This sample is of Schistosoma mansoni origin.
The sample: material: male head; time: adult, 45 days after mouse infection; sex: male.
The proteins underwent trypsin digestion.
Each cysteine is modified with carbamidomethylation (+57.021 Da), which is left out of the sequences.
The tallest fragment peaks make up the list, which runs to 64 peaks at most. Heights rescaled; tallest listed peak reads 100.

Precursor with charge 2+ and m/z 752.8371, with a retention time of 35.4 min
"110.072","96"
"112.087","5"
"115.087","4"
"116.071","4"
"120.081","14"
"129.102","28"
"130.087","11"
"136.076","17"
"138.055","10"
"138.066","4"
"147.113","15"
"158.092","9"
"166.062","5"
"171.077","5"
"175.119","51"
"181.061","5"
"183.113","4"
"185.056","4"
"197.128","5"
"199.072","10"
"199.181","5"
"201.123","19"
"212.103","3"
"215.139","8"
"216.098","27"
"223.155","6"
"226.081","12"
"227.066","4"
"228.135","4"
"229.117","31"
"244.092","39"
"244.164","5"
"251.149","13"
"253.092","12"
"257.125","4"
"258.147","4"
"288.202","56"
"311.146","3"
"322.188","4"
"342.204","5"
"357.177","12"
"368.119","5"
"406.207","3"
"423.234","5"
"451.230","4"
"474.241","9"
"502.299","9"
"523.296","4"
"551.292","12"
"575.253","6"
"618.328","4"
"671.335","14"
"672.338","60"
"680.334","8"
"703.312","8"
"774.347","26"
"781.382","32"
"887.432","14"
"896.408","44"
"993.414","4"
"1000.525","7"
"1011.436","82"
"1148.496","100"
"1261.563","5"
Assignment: NELHDDTEQTFR
Confidence in the match: 0.99
Molecular formula: C62H93N19O25
Mass error: +0.4 ppm
Share of listed intensity explained: 57%
Cleavages seen: 10 of 11
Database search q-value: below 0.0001
Observed mass: 1503.660 Da
Ion assignments:
- imm. H, 110.072
- imm. R-NH3, 112.087
- imm. F, 120.081
- y1-NH3, 158.092
- y1, 175.119
- a2, 216.098
- int(LH-CO), 223.155
- b2-H2O, 226.081
- b2-NH3, 227.066
- b2, 244.092
- int(LH), 251.149
- int(HD), 253.092
- y2, 322.188
- b3, 357.177
- int(HDD), 368.119
- y3-NH3, 406.207
- y3, 423.234
- y4, 551.292
- y5, 680.334
- y6, 781.382
- y7, 896.408
- y8, 1011.436
- y9, 1148.496